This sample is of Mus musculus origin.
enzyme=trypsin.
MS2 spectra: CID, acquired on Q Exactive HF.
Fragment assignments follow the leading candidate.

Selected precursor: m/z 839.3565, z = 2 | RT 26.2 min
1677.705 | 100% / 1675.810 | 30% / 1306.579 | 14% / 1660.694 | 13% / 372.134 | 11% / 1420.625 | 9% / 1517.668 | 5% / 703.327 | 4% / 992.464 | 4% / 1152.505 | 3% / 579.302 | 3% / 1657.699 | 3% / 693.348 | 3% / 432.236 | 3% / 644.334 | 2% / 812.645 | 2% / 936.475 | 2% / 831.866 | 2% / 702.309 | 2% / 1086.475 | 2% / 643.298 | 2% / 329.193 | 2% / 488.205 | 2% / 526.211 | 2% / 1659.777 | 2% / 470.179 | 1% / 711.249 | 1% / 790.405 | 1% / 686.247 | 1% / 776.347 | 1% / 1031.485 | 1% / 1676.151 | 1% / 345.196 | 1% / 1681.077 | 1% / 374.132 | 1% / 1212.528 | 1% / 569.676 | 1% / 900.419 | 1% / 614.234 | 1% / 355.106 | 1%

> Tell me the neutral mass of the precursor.
Applying (m/z − 1.00728) × 2 yields 1676.698 Da.

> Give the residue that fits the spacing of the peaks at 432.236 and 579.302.
The peaks are 147.066 apart, matching phenylalanine (F) with residue mass 147.068.

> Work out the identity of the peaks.
1677.705 is precursor+, 1306.579 is y11+, 372.134 is b3+, 1420.625 is y12+, 1517.668 is y13+, 992.464 is y8+, 1152.505 is y9+, 579.302 is y4+, 693.348 is y5+, 432.236 is y3+, 702.309 is y12-NH3++, 526.211 is b5+, 686.247 is b6+, 614.234 is internal-PGC[Carbamidomethyl]GNQ, 355.106 is b3-NH3+

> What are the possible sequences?
C[Carbamidomethyl]PNPGC[Carbamidomethyl]GNQNFAWR [very strong, 99%]

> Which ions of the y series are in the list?
y3, y4, y5, y8, y9, y11, y12 and y13.

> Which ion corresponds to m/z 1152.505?
For m/z 1152.505, the assignment is y9+: the last 9 residues (CGNQNFAWR), charge 1+.

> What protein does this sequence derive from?
RNA-binding protein EWS (Ewsr1, Q61545), residues 523 to 536.